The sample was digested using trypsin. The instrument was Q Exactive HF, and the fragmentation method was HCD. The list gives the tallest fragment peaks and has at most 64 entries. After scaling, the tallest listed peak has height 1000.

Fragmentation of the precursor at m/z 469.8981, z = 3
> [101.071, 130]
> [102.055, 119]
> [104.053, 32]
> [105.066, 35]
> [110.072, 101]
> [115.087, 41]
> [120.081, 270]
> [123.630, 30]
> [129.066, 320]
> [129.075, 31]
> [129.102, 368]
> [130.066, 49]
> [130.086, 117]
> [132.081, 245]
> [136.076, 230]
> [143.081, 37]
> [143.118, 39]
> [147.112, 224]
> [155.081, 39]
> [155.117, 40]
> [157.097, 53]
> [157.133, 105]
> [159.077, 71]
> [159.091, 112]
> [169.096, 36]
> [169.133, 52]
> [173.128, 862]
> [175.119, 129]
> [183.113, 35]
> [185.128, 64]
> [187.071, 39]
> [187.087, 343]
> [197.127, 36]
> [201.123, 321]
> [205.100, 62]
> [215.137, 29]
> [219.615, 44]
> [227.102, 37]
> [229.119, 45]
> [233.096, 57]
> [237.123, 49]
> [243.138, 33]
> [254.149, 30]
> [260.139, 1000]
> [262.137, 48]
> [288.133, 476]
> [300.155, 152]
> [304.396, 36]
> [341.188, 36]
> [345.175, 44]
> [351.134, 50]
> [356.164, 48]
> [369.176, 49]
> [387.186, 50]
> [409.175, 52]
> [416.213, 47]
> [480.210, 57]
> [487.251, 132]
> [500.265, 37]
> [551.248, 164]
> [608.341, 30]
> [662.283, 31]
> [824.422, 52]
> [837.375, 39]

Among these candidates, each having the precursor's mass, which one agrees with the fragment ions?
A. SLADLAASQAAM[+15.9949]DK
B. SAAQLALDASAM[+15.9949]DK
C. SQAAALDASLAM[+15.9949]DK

A (SLADLAASQAAM[+15.9949]DK). Matching b and y ions: 9 for A, 5 for B and 4 for C.

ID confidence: confident, 99%
Interpreted peaks: [(101.071, "Imm-Q"), (104.053, "Imm-M"), (129.102, "y1-H2O"), (130.086, "y1-NH3"), (147.112, "y1"), (173.128, "a2"), (183.113, "b2-H2O"), (201.123, "b2"), (254.149, "b3-H2O"), (262.137, "y2"), (300.155, "LAD internal"), (345.175, "y3-CH4SO"), (369.176, "b4-H2O"), (387.186, "b4"), (409.175, "y3"), (416.213, "y4-CH4SO"), (480.210, "y4"), (487.251, "y5-CH4SO"), (500.265, "b5"), (551.248, "y5"), (662.283, "y6-NH3"), (837.375, "y8")]